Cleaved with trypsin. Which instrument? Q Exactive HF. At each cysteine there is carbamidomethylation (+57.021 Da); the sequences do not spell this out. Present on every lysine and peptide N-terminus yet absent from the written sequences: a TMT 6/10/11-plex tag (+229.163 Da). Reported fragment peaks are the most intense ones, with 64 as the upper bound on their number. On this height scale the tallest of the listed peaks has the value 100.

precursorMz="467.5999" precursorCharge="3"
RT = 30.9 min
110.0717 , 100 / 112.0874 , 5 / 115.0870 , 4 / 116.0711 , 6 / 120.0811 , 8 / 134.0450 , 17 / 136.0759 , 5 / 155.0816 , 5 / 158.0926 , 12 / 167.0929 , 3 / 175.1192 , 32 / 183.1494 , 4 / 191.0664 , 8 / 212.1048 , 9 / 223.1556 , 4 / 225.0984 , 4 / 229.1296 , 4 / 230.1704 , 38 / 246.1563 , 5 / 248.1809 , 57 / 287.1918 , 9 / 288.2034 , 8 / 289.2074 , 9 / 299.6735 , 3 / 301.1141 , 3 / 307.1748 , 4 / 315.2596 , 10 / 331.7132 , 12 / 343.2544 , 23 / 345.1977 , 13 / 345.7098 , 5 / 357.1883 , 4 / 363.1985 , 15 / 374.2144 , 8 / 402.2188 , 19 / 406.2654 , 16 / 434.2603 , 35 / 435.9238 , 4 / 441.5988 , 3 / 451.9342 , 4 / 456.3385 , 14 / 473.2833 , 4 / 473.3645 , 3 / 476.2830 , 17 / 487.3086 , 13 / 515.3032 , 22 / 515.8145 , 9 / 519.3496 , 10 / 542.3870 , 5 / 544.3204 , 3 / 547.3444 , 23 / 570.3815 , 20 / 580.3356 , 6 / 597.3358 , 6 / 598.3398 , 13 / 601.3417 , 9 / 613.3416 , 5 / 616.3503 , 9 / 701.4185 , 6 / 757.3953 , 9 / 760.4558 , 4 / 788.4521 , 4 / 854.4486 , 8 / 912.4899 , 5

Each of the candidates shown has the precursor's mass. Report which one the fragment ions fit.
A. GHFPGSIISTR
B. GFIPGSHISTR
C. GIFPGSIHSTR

Answer: B
b and y ions matched in the spectrum: 4 for A, 12 for B and 10 for C.

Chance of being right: 99%
Explained peaks: y1 (175.12) | y3 (363.20) | y4 (476.28) | y5 (613.34) | y5++ (307.17) | y7 (757.40) | y8 (854.45) | b1 (287.19) | b2 (434.26) | b3 (547.34) | b5 (701.42) | b6 (788.45) | y1-NH3 (158.09) | a2 (406.27) | a3 (519.35) | a6 (760.46) | int. PG (155.08) | int. SH (225.10) | immonium H (110.07) | immonium R-NH3 (112.09) | immonium F (120.08) | whole tag (230.17)